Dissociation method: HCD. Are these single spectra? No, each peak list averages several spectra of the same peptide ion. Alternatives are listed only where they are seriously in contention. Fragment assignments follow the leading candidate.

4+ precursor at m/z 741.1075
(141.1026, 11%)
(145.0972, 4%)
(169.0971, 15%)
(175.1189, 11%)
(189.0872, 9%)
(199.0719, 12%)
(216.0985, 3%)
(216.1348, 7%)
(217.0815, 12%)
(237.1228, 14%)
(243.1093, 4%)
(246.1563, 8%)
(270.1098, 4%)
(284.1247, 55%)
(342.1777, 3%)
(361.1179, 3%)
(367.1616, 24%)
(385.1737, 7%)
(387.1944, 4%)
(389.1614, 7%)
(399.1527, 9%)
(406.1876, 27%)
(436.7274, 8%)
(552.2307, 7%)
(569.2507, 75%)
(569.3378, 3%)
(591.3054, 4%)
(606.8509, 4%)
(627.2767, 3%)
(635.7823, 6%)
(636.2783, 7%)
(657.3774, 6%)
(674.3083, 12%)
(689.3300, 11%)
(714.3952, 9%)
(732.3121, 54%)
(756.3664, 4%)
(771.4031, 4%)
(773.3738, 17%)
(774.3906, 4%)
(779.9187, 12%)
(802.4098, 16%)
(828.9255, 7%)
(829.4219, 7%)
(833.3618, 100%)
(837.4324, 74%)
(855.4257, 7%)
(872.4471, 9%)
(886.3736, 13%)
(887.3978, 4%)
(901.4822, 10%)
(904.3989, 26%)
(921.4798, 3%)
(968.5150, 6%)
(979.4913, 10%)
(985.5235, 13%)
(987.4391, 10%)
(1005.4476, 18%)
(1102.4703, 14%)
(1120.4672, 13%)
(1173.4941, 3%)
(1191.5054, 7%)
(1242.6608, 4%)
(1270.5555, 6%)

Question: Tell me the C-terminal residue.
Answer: Arginine, symbol R.

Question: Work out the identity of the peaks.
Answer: 175.1189: y1, 246.1563: y2, 406.1876: y3, 569.2507: y4, 732.3121: y5, 833.3618: y6, 904.3989: y7, 1005.4476: y8, 1120.4672: y9, 1191.5054: y10, 217.0815: b2, 674.3083: b6, 773.3738: b7, 387.1944: b7²⁺, 872.4471: b8, 436.7274: b8²⁺, 985.5235: b9, 606.8509: b11²⁺, 657.3774: b12²⁺, 714.3952: b13²⁺, 779.9187: b14²⁺, 837.4324: b15²⁺, 921.4798: b17²⁺, 389.1614: y3-NH3, 552.2307: y4-NH3, 987.4391: y8-H2O, 1102.4703: y9-H2O, 1173.4941: y10-H2O, 1270.5555: y11-H2O, 635.7823: y11-H2O²⁺, 636.2783: y11-NH3²⁺, 199.0719: b2-H2O, 855.4257: b8-NH3, 968.5150: b9-NH3, 771.4031: b14-NH3²⁺, 828.9255: b15-NH3²⁺, 189.0872: a2, 141.1026: internal PA-CO, 169.0971: internal PA, 216.0985: internal TN, 216.1348: internal SK, 243.1093: internal NQ, 284.1247: internal DPA, 342.1777: internal NQV, 361.1179: internal NMD, 385.1737: internal PADT, 399.1527: internal DPAD, 829.4219: b15-NH3²⁺ iso1

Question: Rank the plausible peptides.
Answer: DTSKNQVVLKVTNMDPADTATYYC(+57.02)AR
Estimated probability: 0.99
Alternative assignments: nothing close

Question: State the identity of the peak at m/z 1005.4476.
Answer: The identity of the m/z 1005.4476 peak is y8: the last 8 residues (TATYYCAR), charge 1+.

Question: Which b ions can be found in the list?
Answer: b2, b6, b7, b8, b9, b11, b12, b13, b14, b15 and b17.

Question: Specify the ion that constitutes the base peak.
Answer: At m/z 833.3618 the ion is y6, which denotes the last 6 residues (TYYCAR), charge 1+.

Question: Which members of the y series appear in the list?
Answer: y1, y2, y3, y4, y5, y6, y7, y8, y9 and y10.